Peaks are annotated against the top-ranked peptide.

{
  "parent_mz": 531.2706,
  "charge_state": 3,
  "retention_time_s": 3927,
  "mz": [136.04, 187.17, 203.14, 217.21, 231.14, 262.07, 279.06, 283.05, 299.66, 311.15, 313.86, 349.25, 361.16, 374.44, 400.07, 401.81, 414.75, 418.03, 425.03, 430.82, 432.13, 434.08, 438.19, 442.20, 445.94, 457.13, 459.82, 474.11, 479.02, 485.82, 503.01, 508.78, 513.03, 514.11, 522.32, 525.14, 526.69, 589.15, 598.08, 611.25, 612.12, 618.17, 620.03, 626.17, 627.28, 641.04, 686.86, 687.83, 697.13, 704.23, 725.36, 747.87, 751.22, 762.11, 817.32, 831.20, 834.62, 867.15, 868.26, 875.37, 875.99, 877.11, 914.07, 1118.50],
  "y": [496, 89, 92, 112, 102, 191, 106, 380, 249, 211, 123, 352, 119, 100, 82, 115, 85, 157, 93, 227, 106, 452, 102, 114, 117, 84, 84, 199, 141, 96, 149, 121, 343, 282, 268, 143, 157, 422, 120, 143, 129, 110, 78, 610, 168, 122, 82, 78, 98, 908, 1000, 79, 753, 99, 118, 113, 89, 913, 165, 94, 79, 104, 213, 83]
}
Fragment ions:
136.04 imm. Y
262.07 y2
361.16 y3
434.08 y7++
457.13 y4-NH3
474.11 y4
479.02 b4
525.14 parent-H2O+++
589.15 y5
626.17 b5
627.28 b5 iso1
704.23 y6
725.36 b6
867.15 y7
868.26 y7 iso1
1118.50 b9
Candidate: IEHVFVYDDLVDK
Confidence in the match: very high
Other contenders: none in contention
Mods: none | Monoisotopic mass: 1590.7930 Da | Mass error: -1.9 ppm | Intensity explained: 45% | Bonds covered: 8 of 12 | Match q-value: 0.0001 | Precursor neutral mass: 1590.790 Da

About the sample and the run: The digesting enzyme was trypsin. Measured on Orbitrap Fusion Lumos (HCD). Fragment m/z values are accurate only to about 0.5.